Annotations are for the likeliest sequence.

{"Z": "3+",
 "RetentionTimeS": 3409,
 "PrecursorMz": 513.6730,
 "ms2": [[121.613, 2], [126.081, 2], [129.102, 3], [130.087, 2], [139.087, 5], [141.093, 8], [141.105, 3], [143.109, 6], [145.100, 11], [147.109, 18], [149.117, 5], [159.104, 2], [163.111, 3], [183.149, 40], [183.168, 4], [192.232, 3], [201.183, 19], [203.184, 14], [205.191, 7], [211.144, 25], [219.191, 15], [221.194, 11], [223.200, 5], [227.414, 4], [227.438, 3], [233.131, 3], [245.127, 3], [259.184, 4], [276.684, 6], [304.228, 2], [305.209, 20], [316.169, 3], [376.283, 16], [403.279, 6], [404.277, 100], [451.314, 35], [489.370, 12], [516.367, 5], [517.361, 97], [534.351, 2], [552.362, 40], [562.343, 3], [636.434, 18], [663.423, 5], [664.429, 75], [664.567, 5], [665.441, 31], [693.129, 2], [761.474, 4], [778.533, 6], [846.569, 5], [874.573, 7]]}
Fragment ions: y1 +K(itraq8) (451.314), y2 +T (552.362), y2 2+ (276.684), y3 +L (665.441), y4 +L (778.533), b1 +(itraq8)-V (404.277), b2 +L (517.361), b3 +F (664.429), b4 +P (761.474), y2-H2O (534.351), a1 (376.283), a2 (489.370), a3 (636.434), internal PL-CO (183.149), internal PL (211.144), internal FP (245.127), tag ion (305.209)
Best hit: (itraq8)-VLFPLLTK(itraq8)
Probability: 99%
Modified residues: an iTRAQ 8-plex tag on the N-terminus and an iTRAQ 8-plex tag on K8 | Elemental formula: C61[13C]14H127N15[15N]2O16 | Monoisotopic mass: 1538.0057 Da | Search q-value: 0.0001

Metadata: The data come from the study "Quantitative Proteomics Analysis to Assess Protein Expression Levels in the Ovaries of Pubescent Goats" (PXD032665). Sample organism: Capra hircus. Sample conditions: strain: Anhui white goat; material: ovary; itraq mix: prepubertal and pubertal ovaries. Digestion: trypsin. The instrument was Q Exactive HF.